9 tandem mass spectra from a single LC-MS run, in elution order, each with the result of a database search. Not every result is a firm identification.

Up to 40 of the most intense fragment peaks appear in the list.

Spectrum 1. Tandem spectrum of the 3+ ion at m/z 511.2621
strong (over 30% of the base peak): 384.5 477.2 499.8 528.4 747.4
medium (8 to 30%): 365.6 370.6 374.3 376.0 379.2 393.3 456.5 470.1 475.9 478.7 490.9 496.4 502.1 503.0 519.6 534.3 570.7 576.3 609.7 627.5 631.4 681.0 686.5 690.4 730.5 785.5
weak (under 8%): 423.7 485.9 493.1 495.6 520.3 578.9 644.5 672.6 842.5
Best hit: GNVK[Carbamidomethyl]ETVGNVTDNK 0.45; or [Carbamidomethyl]-GNVKETVGNVTDNK 0.15; or GNVKE[Carbamidomethyl]TVGNVTDNK 0.10
The fragments leave the site open.
What each peak is (best match): 477.2 y4, 576.3 y5, 690.4 y6, 747.4 y7, 374.3 y7^2, 423.7 y8^2, 631.4 y11^2, 681.0 y12^2, 686.5 b6, 785.5 b7, 393.3 b7^2, 842.5 b8, 478.7 b9^2, 528.4 b10^2, 578.9 b11^2, 384.5 b7-18^2, 627.5 b12-18^2

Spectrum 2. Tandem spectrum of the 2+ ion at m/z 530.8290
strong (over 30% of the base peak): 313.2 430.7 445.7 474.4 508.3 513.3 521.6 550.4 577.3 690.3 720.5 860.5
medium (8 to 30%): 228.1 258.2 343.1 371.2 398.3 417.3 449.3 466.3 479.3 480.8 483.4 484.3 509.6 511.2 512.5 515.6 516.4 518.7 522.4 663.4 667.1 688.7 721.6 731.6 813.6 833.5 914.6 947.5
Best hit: IGGIGLAFK[Carbamidomethyl]K 0.70
What each peak is: 479.3 y3, 550.4 y4, 663.4 y5, 720.5 y6, 833.5 y7, 417.3 y7^2, 445.7 y8^2, 947.5 y9, 474.4 y9^2, 228.1 b3, 398.3 b5, 914.6 b9, 483.4 a6, 521.6 prec-18^2, 721.6 y6 iso1

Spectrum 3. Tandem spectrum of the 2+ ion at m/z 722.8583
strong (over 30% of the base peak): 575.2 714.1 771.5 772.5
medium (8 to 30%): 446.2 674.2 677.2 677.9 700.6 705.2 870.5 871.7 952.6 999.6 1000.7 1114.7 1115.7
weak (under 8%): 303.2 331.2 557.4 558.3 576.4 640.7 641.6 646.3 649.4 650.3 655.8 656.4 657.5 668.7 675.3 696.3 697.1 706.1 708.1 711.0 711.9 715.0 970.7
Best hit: [Carbamidomethyl]-SWDEVPEEIKR 0.70
What each peak is: 771.5 y6, 870.5 y7, 999.6 y8, 1114.7 y9, 331.2 b2, 446.2 b3, 575.2 b4, 646.3 a5, 674.2 b5 or y5, 714.1 prec-18^2, 576.4 b4 iso1, 772.5 y6 iso1, 871.7 y7 iso1, 1000.7 y8 iso1, 1115.7 y9 iso1

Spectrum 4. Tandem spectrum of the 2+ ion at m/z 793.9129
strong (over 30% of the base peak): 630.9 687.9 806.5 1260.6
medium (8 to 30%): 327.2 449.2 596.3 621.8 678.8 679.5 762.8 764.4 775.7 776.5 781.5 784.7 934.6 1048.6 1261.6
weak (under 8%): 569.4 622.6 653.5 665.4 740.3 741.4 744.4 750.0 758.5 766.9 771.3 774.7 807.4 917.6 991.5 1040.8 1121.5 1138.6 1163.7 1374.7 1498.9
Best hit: not identified

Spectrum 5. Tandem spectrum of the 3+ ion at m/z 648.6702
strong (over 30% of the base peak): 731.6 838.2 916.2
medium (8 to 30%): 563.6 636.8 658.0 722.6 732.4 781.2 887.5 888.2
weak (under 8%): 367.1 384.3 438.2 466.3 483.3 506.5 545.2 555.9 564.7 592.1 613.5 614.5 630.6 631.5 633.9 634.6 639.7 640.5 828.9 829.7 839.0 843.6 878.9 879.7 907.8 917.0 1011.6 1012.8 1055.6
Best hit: LGVNVFSVSTDTH[Carbamidomethyl]FVHK 0.35; or LGVNVFSVSTDTHFVH[Carbamidomethyl]K 0.30; or LGVNVFSVSTD[Carbamidomethyl]THFVHK 0.10
The fragments leave the site open.
What each peak is (best match): 614.5 y10^2, 658.0 y11^2, 731.6 y12^2, 781.2 y13^2, 838.2 y14^2, 887.5 y15^2, 916.2 y16^2, 384.3 b4, 483.3 b5, 630.6 b6, 722.6 y12-18^2, 367.1 b4-17, 466.3 b5-17

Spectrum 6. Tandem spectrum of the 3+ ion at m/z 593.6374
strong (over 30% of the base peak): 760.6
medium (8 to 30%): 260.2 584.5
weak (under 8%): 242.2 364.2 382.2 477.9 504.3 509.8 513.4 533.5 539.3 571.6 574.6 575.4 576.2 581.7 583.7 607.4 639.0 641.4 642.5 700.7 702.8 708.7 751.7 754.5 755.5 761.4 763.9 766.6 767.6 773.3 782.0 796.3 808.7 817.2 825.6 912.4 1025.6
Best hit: YAEKDFASLLHEDLK 0.99
Species: Staphylococcus aureus | Termini: one end was not made by the enzyme
What each peak is: 260.2 y2, 641.4 y5, 477.9 y8^2, 708.7 y12^2, 773.3 y13^2, 825.6 b7, 912.4 b8, 760.6 b13^2, 817.2 b14^2, 242.2 y2-18, 642.5 y5 iso1

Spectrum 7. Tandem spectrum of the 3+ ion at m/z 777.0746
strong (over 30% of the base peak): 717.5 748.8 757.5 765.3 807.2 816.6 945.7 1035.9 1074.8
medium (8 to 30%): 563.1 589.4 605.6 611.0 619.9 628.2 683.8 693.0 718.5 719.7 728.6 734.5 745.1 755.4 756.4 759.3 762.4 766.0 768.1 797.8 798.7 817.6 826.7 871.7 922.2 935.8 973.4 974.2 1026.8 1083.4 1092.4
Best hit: EEAEKLK[Carbamidomethyl]EQLEEVGATVEIK 0.15; or EEAEKLK[Carbamidomethyl]EQLEEVGATVELK 0.15; or EEAEKLKE[Carbamidomethyl]QLEEVGATVEIK 0.05
What each peak is (best match): 589.4 y5, 717.5 y7, 816.6 y8, 945.7 y9, 1074.8 y10, 693.0 b11^2, 757.5 b12^2, 807.2 b13^2, 1035.9 b18^2, 718.5 y7 iso1, 817.6 y8 iso1

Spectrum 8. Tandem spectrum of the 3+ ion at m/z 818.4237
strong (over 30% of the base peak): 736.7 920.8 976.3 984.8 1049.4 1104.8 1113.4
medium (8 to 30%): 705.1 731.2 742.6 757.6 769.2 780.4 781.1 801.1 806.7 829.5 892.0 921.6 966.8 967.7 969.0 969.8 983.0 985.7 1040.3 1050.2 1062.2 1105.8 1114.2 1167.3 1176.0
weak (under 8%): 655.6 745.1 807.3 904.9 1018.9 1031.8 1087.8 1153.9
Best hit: LNQEQGC[Carbamidomethyl]TIVMVLHDINQAIR as its M+1 isotope 0.85
Species: Staphylococcus aureus
What each peak is: 829.5 y7, 966.8 y8, 655.6 y11^2, 705.1 y12^2, 892.0 y15^2, 920.8 y16^2, 984.8 y17^2, 1049.4 y18^2, 1113.4 y19^2, 742.6 y19^3

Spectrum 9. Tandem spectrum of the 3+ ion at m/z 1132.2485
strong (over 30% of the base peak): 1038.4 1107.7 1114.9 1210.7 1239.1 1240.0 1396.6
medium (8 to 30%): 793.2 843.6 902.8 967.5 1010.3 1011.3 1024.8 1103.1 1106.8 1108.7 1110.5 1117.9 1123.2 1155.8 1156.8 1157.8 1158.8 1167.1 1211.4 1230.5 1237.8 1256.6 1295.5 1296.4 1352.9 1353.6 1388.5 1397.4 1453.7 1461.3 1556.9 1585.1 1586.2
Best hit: GATC[Carbamidomethyl]TISNIGSAGGQ[Deamidated]WFTPVINHPEVAILGIGR 0.55; or GATC[Carbamidomethyl]TISNIGSAGGQWFTPVIN[Deamidated]HPEVAILGIGR 0.20
The fragments leave the site open.
What each peak is (best match): 1024.8 y10, 1585.1 y15, 793.2 y15^2, 843.6 y16^2, 1010.3 y18^2, 1103.1 y20^2, 1167.1 y22^2, 1210.7 y23^2, 1239.1 y24^2, 1352.9 y26^2, 1396.6 y27^2, 1117.9 b22^2, 1586.2 y15 iso1

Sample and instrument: The specimen is from Staphylococcus aureus subsp. aureus str. Newman. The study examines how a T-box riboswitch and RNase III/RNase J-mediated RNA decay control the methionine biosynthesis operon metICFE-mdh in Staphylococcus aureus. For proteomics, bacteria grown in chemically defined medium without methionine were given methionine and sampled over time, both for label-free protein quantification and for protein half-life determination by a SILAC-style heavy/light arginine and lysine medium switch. Sample details: strain: Newman; material: cells; medium: chemically defined medium without methionine; treatment: methionine addition after methionine deprivation; dose: 10 mM methionine; time: 60 min after methionine addition; method: Orbitrap Elite, label-free. Digest: trypsin. Frag. method: CID. Expect fragment mass errors of up to 0.5 m/z.